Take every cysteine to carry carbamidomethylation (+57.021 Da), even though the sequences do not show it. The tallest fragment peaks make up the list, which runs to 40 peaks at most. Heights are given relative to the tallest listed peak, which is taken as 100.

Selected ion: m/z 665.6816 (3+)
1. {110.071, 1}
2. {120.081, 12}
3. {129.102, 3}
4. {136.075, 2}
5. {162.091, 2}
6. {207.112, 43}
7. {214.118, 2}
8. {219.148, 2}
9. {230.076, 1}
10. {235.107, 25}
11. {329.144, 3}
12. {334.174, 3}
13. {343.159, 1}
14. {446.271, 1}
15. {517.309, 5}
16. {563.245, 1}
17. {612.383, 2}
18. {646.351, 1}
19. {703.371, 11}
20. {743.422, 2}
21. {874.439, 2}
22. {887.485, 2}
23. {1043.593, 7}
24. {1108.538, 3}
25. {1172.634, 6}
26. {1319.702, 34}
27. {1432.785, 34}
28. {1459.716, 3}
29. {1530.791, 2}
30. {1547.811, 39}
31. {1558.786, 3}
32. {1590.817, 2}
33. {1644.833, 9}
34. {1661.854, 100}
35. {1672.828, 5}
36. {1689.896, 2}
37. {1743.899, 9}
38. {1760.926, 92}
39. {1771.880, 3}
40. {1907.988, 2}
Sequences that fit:
- SFVNDIFERIAGEASRLA: 99%
Modifications: none; Formula: C88H139N25O28; Monoisotopic mass: 1994.0221 Da; Mass error: +0.4 ppm; Explained intensity: 93%; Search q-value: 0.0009; Precursor neutral mass: 1994.023 Da
Fragment ions:
m/z 120.081: immonium F
m/z 207.112: a2
m/z 214.118: internal VN
m/z 230.076: internal ND
m/z 235.107: b2
m/z 329.144: internal VND
m/z 334.174: b3
m/z 343.159: internal NDI
m/z 446.271: y4
m/z 517.309: y5
m/z 563.245: b5
m/z 646.351: y6
m/z 703.371: y7
m/z 887.485: y9
m/z 1043.593: y10
m/z 1108.538: b9
m/z 1172.634: y11
m/z 1319.702: y12
m/z 1432.785: y13
m/z 1530.791: y14-NH3
m/z 1547.811: y14
m/z 1644.833: y15-NH3
m/z 1661.854: y15
m/z 1743.899: y16-NH3
m/z 1760.926: y16
m/z 1907.988: y17

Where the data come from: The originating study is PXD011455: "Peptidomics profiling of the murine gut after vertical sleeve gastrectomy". Source species: Mus musculus. Experimental condition: extract: 80% acetonitrile supernatant, HLB solid phase extraction, reduced and alkylated peptides. Protease treatment was omitted before the peptides were measured. The instrument used was Q Exactive.